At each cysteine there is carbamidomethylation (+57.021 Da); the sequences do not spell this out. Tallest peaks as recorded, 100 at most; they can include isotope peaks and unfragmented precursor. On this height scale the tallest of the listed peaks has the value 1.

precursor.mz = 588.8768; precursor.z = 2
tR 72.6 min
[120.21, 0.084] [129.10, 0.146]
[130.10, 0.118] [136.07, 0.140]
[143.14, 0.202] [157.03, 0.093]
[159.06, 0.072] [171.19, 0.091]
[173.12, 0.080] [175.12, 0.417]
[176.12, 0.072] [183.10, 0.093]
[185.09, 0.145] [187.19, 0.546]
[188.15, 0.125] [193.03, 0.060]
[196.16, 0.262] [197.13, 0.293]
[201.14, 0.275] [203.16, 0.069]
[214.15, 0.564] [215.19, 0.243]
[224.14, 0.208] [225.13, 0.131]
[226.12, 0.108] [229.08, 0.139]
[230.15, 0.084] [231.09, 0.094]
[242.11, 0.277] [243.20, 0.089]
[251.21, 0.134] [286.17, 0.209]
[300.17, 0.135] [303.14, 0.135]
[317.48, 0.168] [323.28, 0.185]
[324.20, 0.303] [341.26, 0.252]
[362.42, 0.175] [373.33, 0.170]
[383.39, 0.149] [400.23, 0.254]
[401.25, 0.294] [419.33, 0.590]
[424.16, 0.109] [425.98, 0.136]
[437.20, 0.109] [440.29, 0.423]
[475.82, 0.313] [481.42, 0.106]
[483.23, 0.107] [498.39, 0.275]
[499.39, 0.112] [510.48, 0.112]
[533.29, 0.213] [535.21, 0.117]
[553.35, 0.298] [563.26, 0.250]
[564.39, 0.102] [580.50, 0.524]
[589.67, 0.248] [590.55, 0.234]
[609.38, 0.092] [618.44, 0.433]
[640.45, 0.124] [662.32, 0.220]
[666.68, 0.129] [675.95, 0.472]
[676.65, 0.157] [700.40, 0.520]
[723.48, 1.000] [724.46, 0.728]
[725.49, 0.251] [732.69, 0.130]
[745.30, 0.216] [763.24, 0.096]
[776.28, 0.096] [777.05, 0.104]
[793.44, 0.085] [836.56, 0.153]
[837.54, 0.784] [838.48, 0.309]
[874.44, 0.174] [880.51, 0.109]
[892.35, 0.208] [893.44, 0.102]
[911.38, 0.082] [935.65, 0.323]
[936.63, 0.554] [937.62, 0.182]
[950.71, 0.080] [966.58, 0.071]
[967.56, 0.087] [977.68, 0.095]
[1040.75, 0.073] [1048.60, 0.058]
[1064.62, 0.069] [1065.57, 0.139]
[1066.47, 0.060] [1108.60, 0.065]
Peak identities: 723.48 is y6, 214.15 is a2, 175.12 is y1, 935.65 is y8, 324.20 is b3-17, 401.25 is y3, 242.11 is b2, 498.39 is y4, 341.26 is b3, 224.14 is b2-18, 323.28 is b3-18, 362.42 is y6(2+), 836.56 is y7, 499.39 is y4 13C, 437.20 is b4-17, 609.38 is y5-17, 1048.60 is y9
Leading candidate: QIVLPQPILR
Match confidence: near certain, 99%
Calculated monoisotopic mass: 1175.7390 Da | Cleavages seen: 7 of 9 | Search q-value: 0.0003 | Residues whose order the peaks leave open: P5-Q6

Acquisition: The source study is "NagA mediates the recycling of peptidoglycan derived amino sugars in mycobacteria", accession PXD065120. Sample from Mycolicibacterium smegmatis. Conditions of this sample: material: whole cells; medium: Middlebrook 7H9; time: mid-exponential phase (OD600 0.8); genotype: nagA deletion mutant. The digesting enzyme was trypsin. Instrument | Orbitrap Fusion. Fragment tolerance: 0.5 m/z.